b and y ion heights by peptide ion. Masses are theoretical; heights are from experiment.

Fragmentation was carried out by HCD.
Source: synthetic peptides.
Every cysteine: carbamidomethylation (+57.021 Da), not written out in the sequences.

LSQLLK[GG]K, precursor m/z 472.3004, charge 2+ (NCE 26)
m=830.509 h=1000 <y6>
m=615.419 h=790 <y4>
m=743.477 h=740 <y5>
m=502.335 h=660 <y3>
m=201.123 h=470 <b2>
m=389.251 h=390 <y2>
m=415.758 h=290 <y6^2+>
m=329.182 h=270 <b3>
m=147.113 h=240 <y1>
m=372.242 h=240 <y5^2+>
m=442.266 h=150 <b4>
m=797.488 h=90 <b6>
m=555.350 h=30 <b5>

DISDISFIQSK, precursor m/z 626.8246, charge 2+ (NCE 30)
m=1024.531 h=1000 <y9>
m=709.388 h=660 <y6>
m=229.118 h=470 <b2>
m=937.499 h=220 <y8>
m=431.177 h=210 <b4>
m=822.472 h=210 <y7>
m=362.203 h=180 <y3>
m=622.356 h=180 <y5>
m=475.287 h=140 <y4>
m=234.145 h=110 <y2>
m=316.150 h=100 <b3>
m=147.113 h=70 <y1>

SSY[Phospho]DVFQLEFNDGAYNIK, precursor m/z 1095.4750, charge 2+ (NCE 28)
m=1170.543 h=1000 <y10>
m=1283.627 h=970 <y11>
m=533.128 h=910 <b4>
m=1558.754 h=810 <y13>
m=1041.500 h=770 <y9>
m=1411.685 h=660 <y12>
m=632.196 h=510 <b5>
m=894.432 h=350 <y8>
m=665.362 h=300 <y6>
m=537.303 h=290 <y4>
m=907.323 h=250 <b7>
m=1020.407 h=230 <b8>
m=780.389 h=210 <y7>
m=374.240 h=190 <y3>
m=779.265 h=170 <b6>
m=418.101 h=90 <b3>
m=147.113 h=70 <y1>
m=260.197 h=60 <y2>
m=608.340 h=50 <y5>

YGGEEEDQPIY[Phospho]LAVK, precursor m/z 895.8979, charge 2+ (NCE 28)
m=883.469 h=1000 <y7>
m=1126.554 h=300 <y9>
m=673.332 h=170 <y5>
m=908.327 h=160 <b8>
m=430.302 h=140 <y4>
m=317.218 h=130 <y3>
m=780.268 h=110 <b7>
m=1255.597 h=110 <y10>
m=147.113 h=100 <y1>
m=407.156 h=100 <b4>
m=1384.640 h=100 <y11>
m=246.181 h=90 <y2>
m=536.199 h=90 <b5>
m=665.241 h=80 <b6>
m=278.114 h=40 <b3>
m=221.092 h=30 <b2>
m=1011.527 h=30 <y8>
m=1118.464 h=30 <b10>
m=1361.493 h=30 <b11>

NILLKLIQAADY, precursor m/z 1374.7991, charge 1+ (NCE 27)
m=695.481 h=1000 <b6>
m=808.565 h=970 <b7>
m=1007.661 h=620 <b9>
m=1193.725 h=600 <b11>
m=1078.698 h=530 <b10>
m=341.218 h=510 <b3>
m=936.624 h=500 <b8>
m=454.302 h=460 <b4>
m=921.504 h=220 <y8>
m=582.397 h=200 <b5>
m=228.134 h=130 <b2>
m=1034.588 h=120 <y9>
m=1147.672 h=100 <y10>
m=793.409 h=30 <y7>
m=567.241 h=20 <y5>
m=1260.756 h=10 <y11>

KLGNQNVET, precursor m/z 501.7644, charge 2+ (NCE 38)
m=120.066 h=1000 <y1>
m=655.352 h=674 <b6>
m=541.309 h=347 <b5>
m=754.421 h=274 <b7>
m=242.186 h=147 <b2>
m=413.251 h=116 <b4>
m=328.180 h=105 <b6^2+>
m=249.108 h=74 <y2>
m=299.208 h=63 <b3>
m=883.463 h=53 <b8>
m=271.158 h=42 <b5^2+>
m=377.714 h=42 <b7^2+>

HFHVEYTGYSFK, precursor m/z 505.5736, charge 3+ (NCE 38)
m=422.194 h=1000 <b3>
m=285.135 h=744 <b2>
m=147.113 h=513 <y1>
m=381.213 h=513 <y3>
m=601.298 h=436 <y5>
m=325.656 h=410 <b5^2+>
m=294.181 h=359 <y2>
m=702.346 h=359 <y6>
m=211.600 h=282 <b3^2+>
m=650.305 h=256 <b5>
m=521.262 h=231 <b4>
m=865.409 h=205 <y7>
m=544.277 h=179 <y4>
m=486.222 h=103 <b8^2+>
m=971.437 h=103 <b8>
m=407.188 h=77 <b6^2+>
m=994.452 h=77 <y8>
m=813.368 h=51 <b6>
m=457.711 h=26 <b7^2+>
m=1093.520 h=26 <y9>

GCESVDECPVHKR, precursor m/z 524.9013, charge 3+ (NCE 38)
m=636.394 h=1000 <y5>
m=1040.494 h=390 <y8>
m=218.059 h=370 <b2>
m=796.425 h=330 <y6>
m=440.273 h=290 <y3>
m=520.751 h=290 <y8^2+>
m=175.119 h=250 <y1>
m=613.801 h=200 <y10^2+>
m=925.467 h=200 <y7>
m=303.214 h=180 <y2>
m=398.716 h=180 <y6^2+>
m=570.285 h=120 <y9^2+>
m=318.701 h=110 <y5^2+>
m=463.237 h=110 <y7^2+>
m=539.341 h=90 <y4>
m=678.322 h=80 <y11^2+>
m=1139.563 h=50 <y9>
m=347.102 h=30 <b3>
m=220.640 h=20 <y3^2+>
m=434.134 h=10 <b4>

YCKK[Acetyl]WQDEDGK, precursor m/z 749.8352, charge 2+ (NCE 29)
m=877.369 h=1000 <y7>
m=204.134 h=900 <y2>
m=1047.474 h=810 <y8>
m=622.302 h=730 <b4>
m=324.101 h=690 <b2>
m=588.288 h=550 <y9^2+>
m=668.304 h=540 <y10^2+>
m=1175.569 h=540 <y9>
m=563.231 h=450 <y5>
m=691.289 h=350 <y6>
m=448.204 h=330 <y4>
m=319.161 h=320 <y3>
m=1295.536 h=210 <b9>
m=808.381 h=180 <b5>
m=147.113 h=170 <y1>
m=1051.467 h=160 <b7>
m=452.196 h=130 <b3>
m=936.440 h=70 <b6>

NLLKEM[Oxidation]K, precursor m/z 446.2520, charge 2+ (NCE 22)
m=664.370 h=1000 <y5>
m=228.134 h=420 <b2>
m=551.286 h=310 <y4>
m=389.231 h=220 <y6^2+>
m=294.148 h=190 <y2>
m=598.356 h=160 <b5>
m=341.218 h=130 <b3>
m=423.191 h=100 <y3>
m=147.113 h=80 <y1>
m=332.689 h=60 <y5^2+>
m=745.391 h=60 <b6>
m=777.454 h=50 <y6>
m=469.313 h=30 <b4>

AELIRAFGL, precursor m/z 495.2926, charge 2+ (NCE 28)
m=789.498 h=1000 <y7>
m=201.087 h=560 <b2>
m=676.414 h=510 <y6>
m=563.330 h=280 <y5>
m=189.123 h=200 <y2>
m=801.462 h=170 <b7>
m=858.483 h=150 <b8>
m=132.102 h=140 <y1>
m=314.171 h=130 <b3>
m=395.253 h=80 <y7^2+>
m=654.393 h=70 <b6>
m=583.356 h=60 <b5>
m=918.541 h=60 <y8>
m=336.192 h=30 <y3>

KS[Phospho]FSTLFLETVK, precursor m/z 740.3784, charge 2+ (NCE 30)
m=147.113 h=1000 <y1>
m=1184.656 h=923 <y10>
m=736.424 h=846 <y6>
m=347.229 h=692 <y3>
m=476.271 h=577 <y4>
m=1037.588 h=577 <y9>
m=589.356 h=538 <y5>
m=1351.655 h=500 <y11>
m=950.556 h=462 <y8>
m=246.181 h=423 <y2>
m=296.101 h=308 <b2>
m=849.508 h=308 <y7>
m=891.401 h=231 <b7>
m=1133.528 h=192 <b9>

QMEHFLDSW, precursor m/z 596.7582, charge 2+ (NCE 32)
m=205.097 h=1000 <y1>
m=292.129 h=667 <y2>
m=673.276 h=183 <b5>
m=901.387 h=150 <b7>
m=389.149 h=133 <b3>
m=786.360 h=133 <b6>
m=526.208 h=117 <b4>
m=988.419 h=100 <b8>
m=407.156 h=33 <y3>
m=933.410 h=33 <y7>

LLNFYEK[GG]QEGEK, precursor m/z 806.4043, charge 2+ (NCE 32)
m=1124.522 h=1000 <y8>
m=961.458 h=640 <y7>
m=832.416 h=500 <y6>
m=227.175 h=490 <b2>
m=1385.633 h=480 <y10>
m=341.218 h=430 <b3>
m=1271.590 h=430 <y9>
m=590.278 h=330 <y5>
m=462.219 h=290 <y4>
m=333.177 h=250 <y3>
m=147.113 h=150 <y1>
m=693.320 h=150 <y10^2+>
m=636.299 h=120 <y9^2+>
m=488.287 h=100 <b4>
m=562.765 h=80 <y8^2+>
m=1498.717 h=80 <y11>